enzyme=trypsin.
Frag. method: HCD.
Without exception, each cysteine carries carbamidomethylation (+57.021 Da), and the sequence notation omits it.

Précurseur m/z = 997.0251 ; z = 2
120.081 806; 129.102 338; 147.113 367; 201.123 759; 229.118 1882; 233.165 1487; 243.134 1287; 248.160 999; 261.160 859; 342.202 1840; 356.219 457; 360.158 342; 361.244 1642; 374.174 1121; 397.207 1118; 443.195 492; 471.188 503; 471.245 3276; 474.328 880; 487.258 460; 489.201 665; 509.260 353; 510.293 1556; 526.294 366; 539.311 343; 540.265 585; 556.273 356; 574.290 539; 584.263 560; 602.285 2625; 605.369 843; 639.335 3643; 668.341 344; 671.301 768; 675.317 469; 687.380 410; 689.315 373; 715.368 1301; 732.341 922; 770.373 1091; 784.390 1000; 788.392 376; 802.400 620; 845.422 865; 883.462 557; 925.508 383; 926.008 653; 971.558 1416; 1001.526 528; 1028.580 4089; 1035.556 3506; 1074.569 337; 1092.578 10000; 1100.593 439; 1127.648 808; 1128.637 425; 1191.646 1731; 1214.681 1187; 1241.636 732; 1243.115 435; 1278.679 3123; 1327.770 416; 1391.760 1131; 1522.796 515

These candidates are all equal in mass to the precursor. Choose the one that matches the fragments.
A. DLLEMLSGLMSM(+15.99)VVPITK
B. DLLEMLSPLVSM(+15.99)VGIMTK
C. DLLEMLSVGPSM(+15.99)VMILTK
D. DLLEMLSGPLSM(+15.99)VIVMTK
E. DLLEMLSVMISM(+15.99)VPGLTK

Option C: DLLEMLSVGPSM(+15.99)VMILTK. The matched b and y ions number 13 for A, 12 for B, 17 for C, 12 for D and 14 for E.

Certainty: confident
Peak annotations:
| m/z | ion |
|---|---|
| 147.113 | y_1 |
| 248.160 | y_2 |
| 361.244 | y_3 |
| 474.328 | y_4 |
| 605.369 | y_5 |
| 1035.556 | y_9 |
| 1092.578 | y_10 |
| 1191.646 | y_11 |
| 1278.679 | y_12 |
| 1391.760 | y_13 |
| 1522.796 | y_14 |
| 229.118 | b_2 |
| 342.202 | b_3 |
| 471.245 | b_4 |
| 602.285 | b_5 |
| 715.368 | b_6 |
| 802.400 | b_7 |
| 129.102 | y_1-H2O |
| 971.558 | y_9-CH4SO |
| 1028.580 | y_10-CH4SO |
| 1074.569 | y_10-H2O |
| 1127.648 | y_11-CH4SO |
| 1214.681 | y_12-CH4SO |
| 1327.770 | y_13-CH4SO |
| 687.380 | y_13-H2O++ |
| 784.390 | b_7-H2O |
| 883.462 | b_8-H2O |
| 201.123 | a_2 |
| 574.290 | a_5 |
| 243.134 | internal-LE |
| 356.219 | internal-LLE |
| 374.174 | internal-LEM |
| 487.258 | internal-LLEM |
| 675.317 | internal-PSM(+15.99)VMI |